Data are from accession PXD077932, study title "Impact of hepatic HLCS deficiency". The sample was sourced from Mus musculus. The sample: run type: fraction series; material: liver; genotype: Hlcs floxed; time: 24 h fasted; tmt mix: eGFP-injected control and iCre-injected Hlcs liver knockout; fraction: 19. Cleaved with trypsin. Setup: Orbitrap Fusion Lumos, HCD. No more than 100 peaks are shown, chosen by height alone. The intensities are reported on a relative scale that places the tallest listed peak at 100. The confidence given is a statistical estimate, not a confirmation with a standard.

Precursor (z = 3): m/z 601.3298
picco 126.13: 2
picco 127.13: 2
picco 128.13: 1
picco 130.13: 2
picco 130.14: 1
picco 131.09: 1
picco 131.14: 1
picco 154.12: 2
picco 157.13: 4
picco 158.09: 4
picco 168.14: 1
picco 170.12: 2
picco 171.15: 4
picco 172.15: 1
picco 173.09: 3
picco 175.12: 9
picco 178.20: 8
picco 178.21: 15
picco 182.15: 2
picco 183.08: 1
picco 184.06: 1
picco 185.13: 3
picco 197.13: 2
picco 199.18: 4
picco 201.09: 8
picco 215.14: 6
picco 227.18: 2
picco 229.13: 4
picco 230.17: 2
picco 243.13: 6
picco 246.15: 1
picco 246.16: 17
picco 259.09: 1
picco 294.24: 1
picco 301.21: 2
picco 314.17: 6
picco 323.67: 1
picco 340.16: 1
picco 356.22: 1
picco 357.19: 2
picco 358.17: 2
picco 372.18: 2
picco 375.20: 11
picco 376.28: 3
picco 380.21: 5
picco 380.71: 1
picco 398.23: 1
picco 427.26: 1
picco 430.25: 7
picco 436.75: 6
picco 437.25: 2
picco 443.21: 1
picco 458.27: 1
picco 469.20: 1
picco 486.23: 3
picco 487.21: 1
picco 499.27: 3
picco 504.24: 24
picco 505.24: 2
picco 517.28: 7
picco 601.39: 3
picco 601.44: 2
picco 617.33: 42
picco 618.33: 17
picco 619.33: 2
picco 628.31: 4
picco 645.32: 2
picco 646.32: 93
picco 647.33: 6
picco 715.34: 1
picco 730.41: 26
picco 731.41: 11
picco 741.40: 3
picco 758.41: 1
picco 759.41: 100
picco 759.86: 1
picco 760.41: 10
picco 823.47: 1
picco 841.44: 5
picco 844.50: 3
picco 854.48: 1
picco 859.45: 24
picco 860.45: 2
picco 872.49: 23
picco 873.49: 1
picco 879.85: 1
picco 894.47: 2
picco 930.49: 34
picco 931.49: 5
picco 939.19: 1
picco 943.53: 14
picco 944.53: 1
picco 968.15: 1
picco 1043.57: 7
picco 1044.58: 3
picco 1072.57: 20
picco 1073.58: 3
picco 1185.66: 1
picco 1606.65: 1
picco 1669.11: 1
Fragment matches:
mz,ion
175.12,y1 +R
246.16,y2 +A
375.20,y3 +E
504.24,y4 +E
617.33,y5 +L
730.41,y6 +I
859.45,y7 +E
930.49,y8 +A
1043.57,y9 +L
301.21,b1 +[TMT6plex]-A
430.25,b2 +E
517.28,b3 +S
646.32,b4 +E
759.41,b5 +L
872.49,b6 +L
943.53,b7 +A
1072.57,b8 +E
1185.66,b9 +I
158.09,y1-NH3
229.13,y2-NH3
357.19,y3-H2O
358.17,y3-NH3
486.23,y4-H2O
487.21,y4-NH3
841.44,y7-H2O
499.27,b3-H2O
628.31,b4-H2O
741.40,b5-H2O
854.48,b6-H2O
618.33,a4
731.41,a5
844.50,a6
1044.58,a8
157.13,LA-CO internal
173.09,AE-CO internal
183.08,AE-H2O internal
185.13,LA internal
199.18,LL-CO internal
201.09,AE internal
215.14,EL-CO internal
227.18,LL internal
243.13,EL internal
259.09,EE internal
314.17,LAE internal
356.22,ELL internal
372.18,LEE internal
427.26,ELLA internal
443.21,LEEA internal
230.17,cleaved tag
126.13,reporter ion
127.13,reporter ion
128.13,reporter ion
130.13,reporter ion
130.14,reporter ion
131.14,reporter ion
505.24,y4 isotope
619.33,a4 isotope
647.33,b4 isotope
760.41,b5 isotope
860.45,y7 isotope
873.49,b6 isotope
931.49,y8 isotope
944.53,b7 isotope
1073.58,b8 isotope
What it could be:
#1 [TMT6plex]-AESELLAEILEEAR (99%)
Molecular formula: C75[13C]4H133N18[15N]O28; Calculated mass: 1800.9672 Da; Precursor error: +0.2 ppm; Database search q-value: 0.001; Protein: Trans-1,2-dihydrobenzene-1,2-diol dehydrogenase (Dhdh, Q9DBB8); Protein's organism: Mus musculus; Cleavage: one end was not made by the enzyme